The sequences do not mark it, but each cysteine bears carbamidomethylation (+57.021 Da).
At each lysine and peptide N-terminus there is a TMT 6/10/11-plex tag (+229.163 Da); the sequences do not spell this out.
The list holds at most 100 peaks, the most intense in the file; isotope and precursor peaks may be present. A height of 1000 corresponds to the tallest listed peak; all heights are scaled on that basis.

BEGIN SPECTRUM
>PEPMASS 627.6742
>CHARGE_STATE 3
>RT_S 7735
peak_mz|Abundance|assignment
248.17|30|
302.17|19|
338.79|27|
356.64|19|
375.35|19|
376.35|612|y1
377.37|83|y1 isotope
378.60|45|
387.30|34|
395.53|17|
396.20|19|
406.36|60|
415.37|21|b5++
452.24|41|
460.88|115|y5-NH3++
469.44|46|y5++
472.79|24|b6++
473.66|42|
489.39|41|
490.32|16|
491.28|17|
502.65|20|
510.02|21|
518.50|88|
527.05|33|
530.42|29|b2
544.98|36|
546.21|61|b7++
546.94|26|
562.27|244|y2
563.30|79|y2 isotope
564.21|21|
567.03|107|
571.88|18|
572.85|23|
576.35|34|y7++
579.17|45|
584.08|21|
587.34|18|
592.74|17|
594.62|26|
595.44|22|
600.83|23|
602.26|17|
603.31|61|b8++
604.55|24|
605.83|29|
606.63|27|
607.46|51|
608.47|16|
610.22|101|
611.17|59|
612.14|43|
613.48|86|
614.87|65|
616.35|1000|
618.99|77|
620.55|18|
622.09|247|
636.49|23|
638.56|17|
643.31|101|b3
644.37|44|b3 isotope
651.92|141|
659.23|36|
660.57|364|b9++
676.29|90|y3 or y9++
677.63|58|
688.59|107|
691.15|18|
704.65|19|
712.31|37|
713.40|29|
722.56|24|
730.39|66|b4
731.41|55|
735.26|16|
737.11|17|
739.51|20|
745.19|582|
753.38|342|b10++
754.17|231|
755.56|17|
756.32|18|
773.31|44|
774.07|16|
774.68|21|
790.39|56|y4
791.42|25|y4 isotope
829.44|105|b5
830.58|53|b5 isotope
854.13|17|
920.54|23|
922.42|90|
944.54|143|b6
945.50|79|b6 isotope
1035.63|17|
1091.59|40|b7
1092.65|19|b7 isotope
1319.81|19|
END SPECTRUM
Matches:
1. NWLSVDFNNWK - high
Modifications: only the fixed ones
Elemental formula: C83[13C]8H131N19[15N]2O22
Mass error: +1.1 ppm
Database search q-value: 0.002
Precursor neutral mass: 1880.001 Da
Termini: one end was not made by the enzyme
Order not fixed by the main ion series: N1-W2

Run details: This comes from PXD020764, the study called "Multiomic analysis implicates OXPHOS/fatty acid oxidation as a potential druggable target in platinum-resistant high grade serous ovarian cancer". This one is from Homo sapiens. Experimental condition: material: cells; health: high grade serous ovarian cancer; extract: acetyl-lysine peptide enrichment (acetylome); multiplexed conditions: cell line pairs (platinum-sensitive and resistant), carboplatin 8 h, 24 h or vehicle, plus bridge channel. Peptides were generated by digestion with trypsin. Setup: Orbitrap Fusion, CID. Fragment tolerance: 0.5 m/z.